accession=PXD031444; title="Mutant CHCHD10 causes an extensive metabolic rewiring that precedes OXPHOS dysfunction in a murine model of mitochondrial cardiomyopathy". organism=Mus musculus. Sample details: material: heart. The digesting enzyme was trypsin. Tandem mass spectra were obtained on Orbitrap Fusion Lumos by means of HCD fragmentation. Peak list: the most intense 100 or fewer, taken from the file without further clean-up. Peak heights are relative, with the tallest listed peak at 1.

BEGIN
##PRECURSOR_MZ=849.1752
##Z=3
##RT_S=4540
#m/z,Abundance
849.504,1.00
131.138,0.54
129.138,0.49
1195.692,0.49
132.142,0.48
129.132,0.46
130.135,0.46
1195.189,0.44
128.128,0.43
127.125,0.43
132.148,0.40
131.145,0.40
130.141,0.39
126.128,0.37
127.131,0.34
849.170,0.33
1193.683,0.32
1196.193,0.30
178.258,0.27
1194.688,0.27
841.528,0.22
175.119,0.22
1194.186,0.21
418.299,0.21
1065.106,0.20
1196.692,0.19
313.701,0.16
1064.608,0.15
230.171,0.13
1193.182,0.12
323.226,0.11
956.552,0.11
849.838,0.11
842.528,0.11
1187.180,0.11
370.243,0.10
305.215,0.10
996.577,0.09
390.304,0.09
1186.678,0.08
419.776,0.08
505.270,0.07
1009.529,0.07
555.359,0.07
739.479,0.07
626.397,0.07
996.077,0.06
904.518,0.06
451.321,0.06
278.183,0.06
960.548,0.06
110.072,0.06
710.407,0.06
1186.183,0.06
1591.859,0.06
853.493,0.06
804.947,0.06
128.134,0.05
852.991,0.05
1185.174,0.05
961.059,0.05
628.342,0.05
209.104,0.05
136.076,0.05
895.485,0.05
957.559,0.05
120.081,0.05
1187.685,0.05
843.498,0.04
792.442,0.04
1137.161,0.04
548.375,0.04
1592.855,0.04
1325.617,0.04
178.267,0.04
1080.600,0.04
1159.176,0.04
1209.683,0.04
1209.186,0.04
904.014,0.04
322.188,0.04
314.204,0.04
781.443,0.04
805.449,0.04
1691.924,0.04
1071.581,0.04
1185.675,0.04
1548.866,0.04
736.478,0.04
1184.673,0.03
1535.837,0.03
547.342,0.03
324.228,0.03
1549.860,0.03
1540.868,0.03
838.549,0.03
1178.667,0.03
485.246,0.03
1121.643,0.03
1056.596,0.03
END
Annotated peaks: y1+ 175.119; y7+ 841.528; y8+ 956.552; y9+ 1071.581; y15++ 804.947; y17++ 904.014; y18++ 960.548; y19++ 996.077; y20++ 1064.608; b1+ 418.299; b2+ 555.359; b2++ 278.183; b3+ 626.397; b3++ 313.701; b4+ 739.479; b4++ 370.243; b5+ 838.549; b5++ 419.776; b14++ 852.991; y4-NH3+ 485.246; y15-NH3+ 1591.859; a1+ 390.304; prec-NH3+++ 843.498; prec+++ 849.170; internal HA 209.104; internal HAL 322.188; Imm-H 110.072; whole tag 305.215; reporter ion 126.128; reporter ion 127.125; reporter ion 127.131; reporter ion 128.128; reporter ion 128.134; reporter ion 129.132; reporter ion 129.138; reporter ion 130.135; reporter ion 130.141; reporter ion 131.138; reporter ion 131.145; reporter ion 132.142; reporter ion 132.148; b3++ isotope 314.204; y15++ isotope 805.449; y7+ isotope 842.528; b14++ isotope 853.493; y17++ isotope 904.518; y8+ isotope 957.559; y19++ isotope 996.577; y20++ isotope 1065.106; y15-NH3+ isotope 1592.855
Putative peptide: (tmtpro)-LHALVVGPGLGRDDLLLNNVR - 0.90
Modifications: a TMTpro tag on the N-terminus
Chemical formula: C107[13C]7H194N32[15N]2O31
Monoisotopic mass: 2544.4825 Da
Precursor mass error: +8.4 ppm
Intensity explained: 60%
Bonds covered: 10 of 20
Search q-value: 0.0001
From protein: ATP-dependent (S)-NAD(P)H-hydrate dehydratase (Naxd, Q9CZ42)
Precursor neutral mass: 2544.504 Da
Order not fixed by the main ion series: G7-R12, L15-V20